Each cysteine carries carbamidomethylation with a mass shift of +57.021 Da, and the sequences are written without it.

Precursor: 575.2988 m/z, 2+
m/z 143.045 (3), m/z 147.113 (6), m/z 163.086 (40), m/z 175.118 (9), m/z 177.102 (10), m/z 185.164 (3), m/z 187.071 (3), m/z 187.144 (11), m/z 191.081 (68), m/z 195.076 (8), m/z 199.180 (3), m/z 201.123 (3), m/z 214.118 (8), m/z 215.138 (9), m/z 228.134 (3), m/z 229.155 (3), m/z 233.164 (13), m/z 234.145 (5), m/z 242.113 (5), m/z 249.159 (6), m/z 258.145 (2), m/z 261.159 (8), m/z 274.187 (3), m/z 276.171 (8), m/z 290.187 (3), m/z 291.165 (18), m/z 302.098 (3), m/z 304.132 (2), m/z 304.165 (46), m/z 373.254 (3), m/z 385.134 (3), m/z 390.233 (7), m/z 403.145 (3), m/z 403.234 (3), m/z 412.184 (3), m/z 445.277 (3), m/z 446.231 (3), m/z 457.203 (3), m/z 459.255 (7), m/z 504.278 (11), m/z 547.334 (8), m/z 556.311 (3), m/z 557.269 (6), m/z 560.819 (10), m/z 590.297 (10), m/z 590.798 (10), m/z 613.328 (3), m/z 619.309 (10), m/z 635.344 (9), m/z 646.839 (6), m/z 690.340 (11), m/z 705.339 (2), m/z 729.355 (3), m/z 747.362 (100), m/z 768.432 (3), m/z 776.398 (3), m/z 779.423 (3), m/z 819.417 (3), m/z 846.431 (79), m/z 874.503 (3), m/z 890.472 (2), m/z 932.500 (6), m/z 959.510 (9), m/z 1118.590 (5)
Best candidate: [Carbamyl]-FIVGADNVGSK - 99%
Mods: carbamylation on the N-terminus | Calculated mass: 1148.5826 Da | Precursor error: +0.4 ppm | Observed mass: 1148.583 Da | Order taken from the database: none
Peak identities: [(147.113, "y1+"), (163.086, "a1+"), (187.071, "int(AD)"), (191.081, "b1+"), (214.118, "int(NV)"), (228.134, "int(VGA)"), (234.145, "y2+"), (276.171, "a2+"), (291.165, "y3+"), (304.165, "b2+"), (390.233, "y4+"), (403.234, "b3+"), (504.278, "y5+"), (619.309, "y6+"), (690.340, "y7+"), (729.355, "y8-H2O+"), (747.362, "y8+"), (846.431, "y9+"), (959.510, "y10+")]

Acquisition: Sample: Homo sapiens. Conditions of this sample: strain: NB4; material: cells; medium: RPMI-1640; method: label-free nanoLC-MS/MS, Q Exactive, Top10 HCD. Frag. method: HCD.